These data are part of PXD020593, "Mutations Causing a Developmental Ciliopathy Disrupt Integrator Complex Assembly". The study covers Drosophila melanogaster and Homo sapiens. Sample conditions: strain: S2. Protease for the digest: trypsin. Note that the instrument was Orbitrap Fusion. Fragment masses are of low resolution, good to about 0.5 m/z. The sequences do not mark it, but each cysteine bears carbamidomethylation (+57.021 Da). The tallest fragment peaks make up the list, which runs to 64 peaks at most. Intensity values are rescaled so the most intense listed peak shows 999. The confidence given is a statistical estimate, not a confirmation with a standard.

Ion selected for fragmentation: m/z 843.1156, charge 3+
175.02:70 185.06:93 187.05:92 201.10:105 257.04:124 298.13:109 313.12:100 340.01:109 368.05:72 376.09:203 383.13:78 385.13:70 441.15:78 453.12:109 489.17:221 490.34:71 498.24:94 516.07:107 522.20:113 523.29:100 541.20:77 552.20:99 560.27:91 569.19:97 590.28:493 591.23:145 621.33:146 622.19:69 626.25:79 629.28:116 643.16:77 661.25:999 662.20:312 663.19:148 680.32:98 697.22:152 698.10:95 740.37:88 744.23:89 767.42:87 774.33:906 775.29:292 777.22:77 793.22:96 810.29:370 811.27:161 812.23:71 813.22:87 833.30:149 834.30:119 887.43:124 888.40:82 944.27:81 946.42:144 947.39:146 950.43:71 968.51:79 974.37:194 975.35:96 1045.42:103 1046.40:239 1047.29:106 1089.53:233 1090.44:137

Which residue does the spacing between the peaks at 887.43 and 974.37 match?
The difference is 86.94, which corresponds to serine (S), residue mass 87.03.

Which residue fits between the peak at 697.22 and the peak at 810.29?
Peak-to-peak difference 113.07; matches leucine or isoleucine (L/I), residue mass 113.08.

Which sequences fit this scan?
#1 ALQQQQIGTLEDLDSLIATINSR	99%

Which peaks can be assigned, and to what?
- 661.25: y6
- 774.33: y7
- 590.28: y5
- 810.29: b7
- 662.20: y6 isotope
- 775.29: y7 isotope
- 1089.53: y10
- 489.17: y4
- 376.09: y3
- 974.37: y9
- 811.27: b7 isotope
- 697.22: b6
- 591.23: y5 isotope
- 1090.44: y10 isotope
- 887.43: y8
- 313.12: b3
- 552.20: b5-NH3
- 569.19: b5
- 975.35: y9 isotope
- 185.06: b2
- 888.40: y8 isotope
- 968.51: b9
- 441.15: b4
- 643.16: y6-H2O
- 777.22: b14 2+
- 950.43: b9-H2O
- 490.34: y4 isotope
- 175.02: y1

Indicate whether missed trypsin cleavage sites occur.
No, none.

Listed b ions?
b2, b3, b4, b5, b6, b7, b9 and b14.

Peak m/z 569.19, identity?
Ion: b5. m/z: 569.19. Corresponds to the first 5 residues (ALQQQ), charge 1+.